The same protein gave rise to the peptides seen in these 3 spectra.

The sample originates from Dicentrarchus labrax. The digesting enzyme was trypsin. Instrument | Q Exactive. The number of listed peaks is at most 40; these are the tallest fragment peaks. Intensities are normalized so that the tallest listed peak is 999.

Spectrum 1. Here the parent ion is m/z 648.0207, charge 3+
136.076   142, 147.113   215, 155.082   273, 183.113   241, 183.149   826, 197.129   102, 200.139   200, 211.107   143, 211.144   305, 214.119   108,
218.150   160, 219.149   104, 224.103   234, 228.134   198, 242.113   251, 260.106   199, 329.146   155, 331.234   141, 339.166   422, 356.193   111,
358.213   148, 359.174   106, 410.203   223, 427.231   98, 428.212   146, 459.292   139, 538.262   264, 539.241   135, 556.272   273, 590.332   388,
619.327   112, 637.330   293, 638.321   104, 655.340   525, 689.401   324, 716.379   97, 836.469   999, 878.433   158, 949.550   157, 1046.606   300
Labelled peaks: y7 836.469 | PI-CO internal 183.149 | b6 655.340 | b3-NH3 339.166 | y5 590.332 | y6 689.401 | PI internal 211.144 | y9 1046.606 | b6-H2O 637.330 | b5 556.272 | PG internal 155.082 | b5-H2O 538.262 | PGS internal 242.113 | PGS-H2O internal 224.103 | b4-NH3 410.203 | y1 147.113 | a2 200.139 | MQ internal 260.106 | b2 228.134 | y2 218.150 | b9-H2O 878.433 | y8 949.550 | QAE internal 329.146 | PIF internal 358.213 | VQAE internal 428.212 | b2-NH3 211.107 | y3 331.234 | y4 459.292 | b5-NH3 539.241 | b3 356.193 | VMQ internal 359.174 | VP internal 197.129 | b4 427.231 | PIFVMQ internal 716.379
Matches: {"QVQAEVPGSPIFVMQLAK": "99%"}

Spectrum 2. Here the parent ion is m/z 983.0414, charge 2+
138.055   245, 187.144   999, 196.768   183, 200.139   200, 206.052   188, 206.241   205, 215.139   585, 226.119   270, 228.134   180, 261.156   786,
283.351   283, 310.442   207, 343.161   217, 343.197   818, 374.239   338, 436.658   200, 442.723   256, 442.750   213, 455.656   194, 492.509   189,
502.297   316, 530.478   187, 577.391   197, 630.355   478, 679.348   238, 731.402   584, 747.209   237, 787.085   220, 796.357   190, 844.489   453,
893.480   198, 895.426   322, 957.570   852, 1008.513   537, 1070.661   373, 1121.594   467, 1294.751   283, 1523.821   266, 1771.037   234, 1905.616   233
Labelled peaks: a2 187.144 | y10 957.570 | b3 343.197 | y2 261.156 | b2 215.139 | y8 731.402 | b9 1008.513 | y7 630.355 | b10 1121.594 | y9 844.489 | y11 1070.661 | y3 374.239 | b8 895.426 | y5 502.297 | y13 1294.751 | y15 1523.821 | QVD internal 343.161 | QV-CO internal 200.139 | QV internal 228.134
Matches: {"TIQVDNSHIILTGAGALNK": "99%"}

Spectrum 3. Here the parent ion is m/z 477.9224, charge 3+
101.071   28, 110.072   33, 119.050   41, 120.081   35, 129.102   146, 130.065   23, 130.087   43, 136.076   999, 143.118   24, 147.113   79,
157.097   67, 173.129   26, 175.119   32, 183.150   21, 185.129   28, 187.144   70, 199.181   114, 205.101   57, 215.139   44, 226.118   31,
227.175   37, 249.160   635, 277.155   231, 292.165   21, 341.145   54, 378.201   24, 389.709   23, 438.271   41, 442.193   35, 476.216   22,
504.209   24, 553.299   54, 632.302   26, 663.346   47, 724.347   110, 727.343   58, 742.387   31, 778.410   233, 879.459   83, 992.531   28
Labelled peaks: immonium Y 136.076 | a2 249.160 | y6 778.410 | b2 277.155 | y1-H2O 129.102 | b7 879.459 | y1 147.113 | LT-CO internal 187.144 | PQD internal 341.145 | b4 553.299 | y5-H2O 663.346 | LT internal 215.139 | y1-NH3 130.087 | y3 438.271 | TPQD internal 442.193 | PQ internal 226.118 | immonium Q 101.071 | y8 992.531 | PQDYK internal 632.302 | YLT internal 378.201 | PQDY internal 504.209 | y6(2+) 389.709 | YK internal 292.165
Matches: {"YLYLTPQDYKK": "99%"}

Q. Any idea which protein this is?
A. acetyl-CoA carboxylase (acaca, A0A8C4HG19).